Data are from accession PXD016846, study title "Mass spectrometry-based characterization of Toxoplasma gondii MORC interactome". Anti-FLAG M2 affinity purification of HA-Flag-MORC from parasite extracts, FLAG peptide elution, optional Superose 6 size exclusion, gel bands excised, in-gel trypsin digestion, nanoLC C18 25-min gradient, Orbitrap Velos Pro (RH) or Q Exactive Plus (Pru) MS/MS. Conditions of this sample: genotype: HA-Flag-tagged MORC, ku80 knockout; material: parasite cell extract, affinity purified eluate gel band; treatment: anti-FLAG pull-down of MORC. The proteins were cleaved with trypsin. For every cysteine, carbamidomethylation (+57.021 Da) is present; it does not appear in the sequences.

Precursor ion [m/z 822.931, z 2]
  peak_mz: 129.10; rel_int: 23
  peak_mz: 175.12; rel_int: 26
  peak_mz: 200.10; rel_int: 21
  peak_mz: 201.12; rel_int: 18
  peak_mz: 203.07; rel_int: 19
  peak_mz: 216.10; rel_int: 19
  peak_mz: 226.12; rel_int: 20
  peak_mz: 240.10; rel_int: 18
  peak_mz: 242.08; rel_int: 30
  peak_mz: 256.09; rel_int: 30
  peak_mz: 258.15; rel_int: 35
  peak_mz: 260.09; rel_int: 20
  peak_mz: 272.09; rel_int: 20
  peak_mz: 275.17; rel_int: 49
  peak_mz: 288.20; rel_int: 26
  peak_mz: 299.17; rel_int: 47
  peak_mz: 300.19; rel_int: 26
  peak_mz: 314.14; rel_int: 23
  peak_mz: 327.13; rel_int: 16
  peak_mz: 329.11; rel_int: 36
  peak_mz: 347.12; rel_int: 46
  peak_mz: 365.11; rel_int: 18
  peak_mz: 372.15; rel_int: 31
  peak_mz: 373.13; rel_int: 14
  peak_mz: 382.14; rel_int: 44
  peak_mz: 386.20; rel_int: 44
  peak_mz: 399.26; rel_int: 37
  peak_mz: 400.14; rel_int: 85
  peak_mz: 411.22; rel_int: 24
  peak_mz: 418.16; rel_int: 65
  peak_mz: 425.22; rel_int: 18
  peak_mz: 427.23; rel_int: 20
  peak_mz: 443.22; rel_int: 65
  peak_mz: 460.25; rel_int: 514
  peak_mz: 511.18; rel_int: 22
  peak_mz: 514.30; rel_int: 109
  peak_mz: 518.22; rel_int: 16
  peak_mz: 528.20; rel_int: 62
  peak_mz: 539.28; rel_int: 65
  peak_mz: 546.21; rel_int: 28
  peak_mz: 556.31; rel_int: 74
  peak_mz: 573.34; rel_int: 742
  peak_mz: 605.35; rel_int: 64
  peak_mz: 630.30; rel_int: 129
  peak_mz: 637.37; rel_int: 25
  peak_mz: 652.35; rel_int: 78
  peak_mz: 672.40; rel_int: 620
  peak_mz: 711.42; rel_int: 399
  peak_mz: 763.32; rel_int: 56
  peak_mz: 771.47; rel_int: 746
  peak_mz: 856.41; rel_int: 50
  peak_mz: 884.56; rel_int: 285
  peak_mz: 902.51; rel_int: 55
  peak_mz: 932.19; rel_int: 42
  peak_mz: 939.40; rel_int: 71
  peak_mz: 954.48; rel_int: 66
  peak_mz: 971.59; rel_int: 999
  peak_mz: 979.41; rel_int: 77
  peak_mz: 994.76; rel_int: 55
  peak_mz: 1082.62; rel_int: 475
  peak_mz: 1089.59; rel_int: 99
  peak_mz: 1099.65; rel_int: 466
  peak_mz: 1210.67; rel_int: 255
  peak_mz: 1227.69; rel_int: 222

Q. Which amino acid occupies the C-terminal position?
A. K = lysine.

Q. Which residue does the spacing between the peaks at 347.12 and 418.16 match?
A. A residue mass of 71.04, that of alanine (A), matches the observed gap of 71.04.

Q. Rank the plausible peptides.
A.
1. GSDSAQQSIVVLGQQK - 0.99

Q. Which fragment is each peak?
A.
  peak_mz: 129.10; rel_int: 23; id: y1-H2O
  peak_mz: 175.12; rel_int: 26; id: ?
  peak_mz: 200.10; rel_int: 21; id: AQ internal
  peak_mz: 201.12; rel_int: 18; id: SI internal
  peak_mz: 203.07; rel_int: 19; id: SD internal
  peak_mz: 216.10; rel_int: 19; id: QS internal
  peak_mz: 226.12; rel_int: 20; id: ?
  peak_mz: 240.10; rel_int: 18; id: ?
  peak_mz: 242.08; rel_int: 30; id: b3-H2O
  peak_mz: 256.09; rel_int: 30; id: ?
  peak_mz: 258.15; rel_int: 35; id: y2-NH3
  peak_mz: 260.09; rel_int: 20; id: b3
  peak_mz: 272.09; rel_int: 20; id: ?
  peak_mz: 275.17; rel_int: 49; id: y2
  peak_mz: 288.20; rel_int: 26; id: ?
  peak_mz: 299.17; rel_int: 47; id: LGQ internal
  peak_mz: 300.19; rel_int: 26; id: SIV internal
  peak_mz: 314.14; rel_int: 23; id: GQQ internal
  peak_mz: 327.13; rel_int: 16; id: ?
  peak_mz: 329.11; rel_int: 36; id: b4-H2O
  peak_mz: 347.12; rel_int: 46; id: b4
  peak_mz: 365.11; rel_int: 18; id: ?
  peak_mz: 372.15; rel_int: 31; id: ?
  peak_mz: 373.13; rel_int: 14; id: ?
  peak_mz: 382.14; rel_int: 44; id: ?
  peak_mz: 386.20; rel_int: 44; id: y3-NH3
  peak_mz: 399.26; rel_int: 37; id: SIVV internal
  peak_mz: 400.14; rel_int: 85; id: b5-H2O
  peak_mz: 411.22; rel_int: 24; id: ?
  peak_mz: 418.16; rel_int: 65; id: b5
  peak_mz: 425.22; rel_int: 18; id: ?
  peak_mz: 427.23; rel_int: 20; id: LGQQ internal
  peak_mz: 443.22; rel_int: 65; id: y4-NH3
  peak_mz: 460.25; rel_int: 514; id: y4
  peak_mz: 511.18; rel_int: 22; id: ?
  peak_mz: 514.30; rel_int: 109; id: ?
  peak_mz: 518.22; rel_int: 16; id: a6
  peak_mz: 528.20; rel_int: 62; id: b6-H2O
  peak_mz: 539.28; rel_int: 65; id: ?
  peak_mz: 546.21; rel_int: 28; id: b6
  peak_mz: 556.31; rel_int: 74; id: y5-NH3
  peak_mz: 573.34; rel_int: 742; id: y5
  peak_mz: 605.35; rel_int: 64; id: y11-H2O^2
  peak_mz: 630.30; rel_int: 129; id: ?
  peak_mz: 637.37; rel_int: 25; id: ?
  peak_mz: 652.35; rel_int: 78; id: ?
  peak_mz: 672.40; rel_int: 620; id: y6
  peak_mz: 711.42; rel_int: 399; id: ?
  peak_mz: 763.32; rel_int: 56; id: ?
  peak_mz: 771.47; rel_int: 746; id: y7
  peak_mz: 856.41; rel_int: 50; id: ?
  peak_mz: 884.56; rel_int: 285; id: y8
  peak_mz: 902.51; rel_int: 55; id: ?
  peak_mz: 932.19; rel_int: 42; id: ?
  peak_mz: 939.40; rel_int: 71; id: ?
  peak_mz: 954.48; rel_int: 66; id: ?
  peak_mz: 971.59; rel_int: 999; id: y9
  peak_mz: 979.41; rel_int: 77; id: ?
  peak_mz: 994.76; rel_int: 55; id: ?
  peak_mz: 1082.62; rel_int: 475; id: y10-NH3
  peak_mz: 1089.59; rel_int: 99; id: ?
  peak_mz: 1099.65; rel_int: 466; id: y10
  peak_mz: 1210.67; rel_int: 255; id: ?
  peak_mz: 1227.69; rel_int: 222; id: ?

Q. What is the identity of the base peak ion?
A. m/z 971.59 is y9: the last 9 residues (SIVVLGQQK), charge 1+.

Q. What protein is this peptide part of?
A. acylaminoacyl-peptidase (BN1205_005010, B6KGU4, Toxoplasma gondii), residues 66 to 81.